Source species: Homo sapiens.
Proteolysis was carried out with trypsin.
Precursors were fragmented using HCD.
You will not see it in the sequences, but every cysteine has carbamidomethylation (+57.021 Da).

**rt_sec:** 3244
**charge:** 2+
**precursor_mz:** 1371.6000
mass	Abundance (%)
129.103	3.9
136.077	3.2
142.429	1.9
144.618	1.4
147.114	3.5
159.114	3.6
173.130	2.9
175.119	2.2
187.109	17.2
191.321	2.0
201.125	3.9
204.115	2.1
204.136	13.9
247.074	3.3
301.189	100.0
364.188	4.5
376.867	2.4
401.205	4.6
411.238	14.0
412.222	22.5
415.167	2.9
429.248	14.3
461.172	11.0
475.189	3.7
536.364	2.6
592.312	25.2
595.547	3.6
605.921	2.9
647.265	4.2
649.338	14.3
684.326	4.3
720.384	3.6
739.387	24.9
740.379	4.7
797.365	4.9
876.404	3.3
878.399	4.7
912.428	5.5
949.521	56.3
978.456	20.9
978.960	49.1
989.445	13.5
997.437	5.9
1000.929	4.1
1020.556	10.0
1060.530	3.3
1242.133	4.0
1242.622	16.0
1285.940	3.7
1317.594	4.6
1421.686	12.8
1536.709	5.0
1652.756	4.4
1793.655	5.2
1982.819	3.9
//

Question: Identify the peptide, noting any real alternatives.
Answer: SVVDMDLDDTDDGDDNAPLFYQPGK
Est. probability: 99%

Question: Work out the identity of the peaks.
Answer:
m/z 147.11: y1
m/z 204.14: y2
m/z 301.19: y3
m/z 429.25: y4
m/z 592.31: y5
m/z 739.39: y6
m/z 949.52: y8
m/z 1020.56: y9
m/z 1421.69: y13
m/z 1536.71: y14
m/z 1982.82: y18
m/z 187.11: b2
m/z 401.21: b4
m/z 129.10: y1-H2O
m/z 411.24: y4-H2O
m/z 412.22: y4-NH3
m/z 159.11: a2
m/z 247.07: internal-DM
m/z 461.17: internal-VDMD
m/z 475.19: internal-DMDL
m/z 649.34: internal-PLFYQ
m/z 136.08: imm Y

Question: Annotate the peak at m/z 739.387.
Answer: The m/z 739.387 peak is y6, meaning the last 6 residues (FYQPGK), charge 1+.